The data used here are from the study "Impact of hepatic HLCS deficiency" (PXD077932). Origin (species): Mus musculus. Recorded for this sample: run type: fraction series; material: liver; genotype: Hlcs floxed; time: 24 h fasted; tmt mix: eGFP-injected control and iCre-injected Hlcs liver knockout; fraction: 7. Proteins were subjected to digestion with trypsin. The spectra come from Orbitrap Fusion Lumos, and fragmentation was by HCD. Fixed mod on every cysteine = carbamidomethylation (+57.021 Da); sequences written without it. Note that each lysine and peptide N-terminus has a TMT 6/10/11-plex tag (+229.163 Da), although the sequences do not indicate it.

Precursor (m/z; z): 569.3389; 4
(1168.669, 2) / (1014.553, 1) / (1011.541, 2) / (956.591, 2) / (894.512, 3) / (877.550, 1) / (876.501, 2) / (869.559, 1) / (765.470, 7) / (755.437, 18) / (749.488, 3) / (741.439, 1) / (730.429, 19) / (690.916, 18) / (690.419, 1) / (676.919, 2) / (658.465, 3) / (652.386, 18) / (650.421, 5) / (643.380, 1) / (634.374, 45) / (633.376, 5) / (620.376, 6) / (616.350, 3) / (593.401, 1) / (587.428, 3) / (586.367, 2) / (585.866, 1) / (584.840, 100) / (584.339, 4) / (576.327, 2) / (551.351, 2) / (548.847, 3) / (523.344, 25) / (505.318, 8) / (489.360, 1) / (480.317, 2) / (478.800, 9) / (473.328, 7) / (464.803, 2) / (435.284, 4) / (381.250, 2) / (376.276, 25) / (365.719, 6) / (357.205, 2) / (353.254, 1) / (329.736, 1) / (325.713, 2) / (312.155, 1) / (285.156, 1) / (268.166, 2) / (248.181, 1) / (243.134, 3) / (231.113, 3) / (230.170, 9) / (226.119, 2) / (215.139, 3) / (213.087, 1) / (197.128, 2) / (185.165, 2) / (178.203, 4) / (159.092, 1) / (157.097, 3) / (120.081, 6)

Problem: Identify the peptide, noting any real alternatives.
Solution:
- KAPNSPDVLEIEFK, near certain, 99%

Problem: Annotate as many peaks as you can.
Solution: imm(F) = 120.081; internal-PD = 213.087; internal-LE-CO = 215.139; tag ion = 230.170; internal-LE = 243.134; internal-PDV = 312.155; b_2++ = 329.736; y_1 = 376.276; b_4++ = 435.284; b_5++ = 478.800; y_2 = 523.344; b_7-NH3++ = 576.327; b_7++ = 584.840; b_1 = 587.428; b_8++ = 634.374; y_3 = 652.386; b_2 = 658.465; b_9++ = 690.916; b_10++ = 755.437; y_4 = 765.470; b_4 = 869.559; b_12++ = 876.501; y_5 = 894.512; b_5 = 956.591; b_7 = 1168.669

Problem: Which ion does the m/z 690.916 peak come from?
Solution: m/z 690.916 is identified as b_9++, representing the first 9 residues (KAPNSPDVL), charge 2+.

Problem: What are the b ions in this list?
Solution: b1, b2, b4, b5, b7, b8, b9, b10 and b12.

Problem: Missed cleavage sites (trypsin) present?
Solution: After K1; 1 in total.